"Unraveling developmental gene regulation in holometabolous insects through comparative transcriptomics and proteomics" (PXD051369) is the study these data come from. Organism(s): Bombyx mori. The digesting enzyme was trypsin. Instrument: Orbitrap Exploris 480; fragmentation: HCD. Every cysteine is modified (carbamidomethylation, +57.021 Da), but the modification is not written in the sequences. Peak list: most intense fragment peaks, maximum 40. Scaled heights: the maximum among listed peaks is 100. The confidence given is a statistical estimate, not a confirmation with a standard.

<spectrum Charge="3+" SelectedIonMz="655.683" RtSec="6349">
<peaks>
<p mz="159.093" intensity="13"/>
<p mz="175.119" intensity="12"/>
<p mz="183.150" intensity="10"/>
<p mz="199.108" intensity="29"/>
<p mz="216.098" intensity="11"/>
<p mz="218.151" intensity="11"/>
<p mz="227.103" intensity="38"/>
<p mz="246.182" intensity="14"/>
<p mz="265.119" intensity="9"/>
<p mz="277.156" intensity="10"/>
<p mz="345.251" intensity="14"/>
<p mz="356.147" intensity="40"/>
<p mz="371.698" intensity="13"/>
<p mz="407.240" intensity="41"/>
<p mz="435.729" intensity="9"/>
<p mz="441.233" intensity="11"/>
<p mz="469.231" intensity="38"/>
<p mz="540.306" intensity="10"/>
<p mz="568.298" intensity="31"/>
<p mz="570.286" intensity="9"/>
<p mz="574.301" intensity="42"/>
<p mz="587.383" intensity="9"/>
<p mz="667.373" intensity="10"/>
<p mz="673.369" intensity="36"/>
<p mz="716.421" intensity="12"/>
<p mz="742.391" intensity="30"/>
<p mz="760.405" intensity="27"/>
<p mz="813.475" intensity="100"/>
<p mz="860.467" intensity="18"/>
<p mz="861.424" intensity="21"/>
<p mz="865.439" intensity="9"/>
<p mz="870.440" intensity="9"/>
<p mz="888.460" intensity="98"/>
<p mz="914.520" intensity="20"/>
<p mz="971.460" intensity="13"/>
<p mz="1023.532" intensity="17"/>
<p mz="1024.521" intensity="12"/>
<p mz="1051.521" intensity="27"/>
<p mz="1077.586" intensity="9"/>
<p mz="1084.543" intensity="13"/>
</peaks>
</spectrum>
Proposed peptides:
- [Acetyl]-LRFDVSQYTPEEIVVK [high]
Mods: acetylation on the N-terminus | Formula: C90H141N21O28 | Calculated mass: 1964.0255 Da | Matched intensity: 82% | Backbone bonds with an ion: 10 of 15 | Precursor neutral mass: 1964.027 Da
Fragment matches: y7+ 813.48, b7+ 888.46, b4+ 574.30, y7++ 407.24, int(PEE) 356.15, int(PE) 227.10, int(PEEI) 469.23, b5+ 673.37, int(PEEIV) 568.30, b6-H2O+ 742.39, int(TP) 199.11, b6+ 760.41, b8+ 1051.52, y8+ 914.52, a7+ 860.47, a8+ 1023.53, y2+ 246.18, y3+ 345.25, b6-H2O++ 371.70, y6+ 716.42, int(SQ) 216.10, int(PEEIVV) 667.37, y9+ 1077.59, b7-H2O++ 435.73, int(YT) 265.12, y5+ 587.38